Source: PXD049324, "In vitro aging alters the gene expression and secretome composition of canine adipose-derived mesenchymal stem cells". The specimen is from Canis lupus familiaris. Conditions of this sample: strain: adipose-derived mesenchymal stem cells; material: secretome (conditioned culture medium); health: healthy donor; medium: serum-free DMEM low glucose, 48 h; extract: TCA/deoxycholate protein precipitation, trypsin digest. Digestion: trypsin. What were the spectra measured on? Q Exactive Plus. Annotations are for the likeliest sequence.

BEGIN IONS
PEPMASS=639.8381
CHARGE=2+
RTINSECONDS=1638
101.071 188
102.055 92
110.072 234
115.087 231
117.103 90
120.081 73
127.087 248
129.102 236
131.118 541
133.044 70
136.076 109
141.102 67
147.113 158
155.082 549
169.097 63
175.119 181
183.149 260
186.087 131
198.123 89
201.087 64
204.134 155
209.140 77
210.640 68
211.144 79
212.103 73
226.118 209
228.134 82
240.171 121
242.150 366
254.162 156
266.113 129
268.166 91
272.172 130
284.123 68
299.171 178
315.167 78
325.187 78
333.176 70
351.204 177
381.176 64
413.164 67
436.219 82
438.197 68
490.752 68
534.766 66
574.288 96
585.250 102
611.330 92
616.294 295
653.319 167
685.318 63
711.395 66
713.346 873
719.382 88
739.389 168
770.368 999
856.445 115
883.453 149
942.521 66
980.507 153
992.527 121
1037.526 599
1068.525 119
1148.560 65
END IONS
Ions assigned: 147.113 -> y1 +K, 204.134 -> y2 +G, 333.176 -> y3 +E, 616.294 -> y6 +PGE, 713.346 -> y7 +P, 770.368 -> y8 +G, 883.453 -> y9 +I, 980.507 -> y10 +P, 490.752 -> y10++, 1037.526 -> y11 +G, 242.150 -> b2 +IQ, 299.171 -> b3 +G, 129.102 -> y1-H2O, 315.167 -> y3-H2O, 1148.560 -> y12-NH3, 574.288 -> y12-H2O++, 266.113 -> int. PGE-H2O, 268.166 -> int. GPI, 284.123 -> int. PGE, 325.187 -> int. GPIG, 381.176 -> int. PPGE, 413.164 -> int. PGEE, 101.071 -> Q immonium, 102.055 -> E immonium
Plausible peptides: {"IQGPIGPPGEEGK": 0.99}
Elemental formula: C56H91N15O19
Share of listed intensity explained: 49%
Backbone bonds with an ion: 9 of 12
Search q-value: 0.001
From protein: Collagen type V alpha 2 chain (COL5A2, A0A8C0N620)
Cleavage: one end was not made by the enzyme
Stretches of unproven order: I1-Q2, P8-E10